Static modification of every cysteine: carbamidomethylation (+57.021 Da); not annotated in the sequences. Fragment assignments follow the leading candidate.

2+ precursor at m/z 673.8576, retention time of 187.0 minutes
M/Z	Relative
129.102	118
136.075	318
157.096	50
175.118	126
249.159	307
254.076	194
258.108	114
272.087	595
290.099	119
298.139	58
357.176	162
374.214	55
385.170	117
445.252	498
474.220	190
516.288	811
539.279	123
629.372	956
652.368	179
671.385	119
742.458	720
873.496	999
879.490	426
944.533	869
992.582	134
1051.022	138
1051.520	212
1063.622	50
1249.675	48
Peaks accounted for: 175.12 -> y1, 374.21 -> y3, 445.25 -> y4, 516.29 -> y5, 629.37 -> y6, 742.46 -> y7, 873.50 -> y8, 944.53 -> y9, 290.10 -> b3, 474.22 -> b5, 272.09 -> b3-H2O, 385.17 -> b4-H2O
Best hit: DSSLAMLLAAQAR
Certainty: firm, 99%
Precursor mass error: -1.3 ppm; Explained intensity: 69%; Backbone bonds with an ion: 9 of 12; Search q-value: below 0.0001; From protein: Glutathione synthetase (gshB, Q88D35); Stretches of unproven order: D1-S3, Q11-A12

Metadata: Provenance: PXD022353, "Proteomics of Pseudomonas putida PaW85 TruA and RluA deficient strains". The biological source of the sample is Pseudomonas putida KT2440. Conditions of this sample: strain: PaW85 (KT2440 isogenic); material: whole cells; genotype: wild type; medium: M9 glucose + casamino acids; time: mid-log phase. Proteins were cut into peptides with trypsin. Spectra were acquired on LTQ Orbitrap XL.